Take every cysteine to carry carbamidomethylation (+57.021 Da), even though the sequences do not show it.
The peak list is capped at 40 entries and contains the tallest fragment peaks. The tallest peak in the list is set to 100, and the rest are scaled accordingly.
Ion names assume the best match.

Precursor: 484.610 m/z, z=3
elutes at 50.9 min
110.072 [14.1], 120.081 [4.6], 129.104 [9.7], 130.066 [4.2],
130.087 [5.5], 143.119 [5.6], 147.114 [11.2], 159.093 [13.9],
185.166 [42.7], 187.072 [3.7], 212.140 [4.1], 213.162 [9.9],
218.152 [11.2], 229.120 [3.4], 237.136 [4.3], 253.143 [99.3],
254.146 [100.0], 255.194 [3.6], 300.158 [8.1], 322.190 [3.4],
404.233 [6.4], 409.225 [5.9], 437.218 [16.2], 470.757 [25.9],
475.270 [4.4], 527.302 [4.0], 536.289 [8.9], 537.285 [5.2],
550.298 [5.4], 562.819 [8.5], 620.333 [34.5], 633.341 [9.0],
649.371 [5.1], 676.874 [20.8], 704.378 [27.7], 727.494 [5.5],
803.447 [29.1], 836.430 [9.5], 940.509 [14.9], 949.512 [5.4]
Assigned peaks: 185.166 = a2 | 620.333 = y12^2+ | 803.447 = y8 | 704.378 = y7 | 470.757 = y9^2+ | 676.874 = y13^2+ | 437.218 = internal DALH | 940.509 = y9 | 110.072 = H immonium | 159.093 = W immonium | 218.152 = y2 | 147.114 = y1 | 213.162 = b2 | 129.104 = y1-H2O | 633.341 = y6 | 562.819 = y11^2+ | 300.158 = internal LDA | 404.233 = y3 | 130.087 = y1-NH3 | 649.371 = b6 | 475.270 = y4 | 237.136 = internal HV | 527.302 = y10^2+ | 187.072 = internal DA | 322.190 = internal ALH | 229.120 = internal LD
Peptide candidates: {"VLDALHVASAAWAK": 0.99}
Explained intensity: 57%
Bond coverage: 12 of 13
From protein: Tigger transposable element-derived protein 3 (TIGD3, Q6B0B8)
Residues: 337-350
Species: Homo sapiens
Neutral mass: 1450.808 Da

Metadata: Origin (species): Homo sapiens. Fragmentation technique: HCD.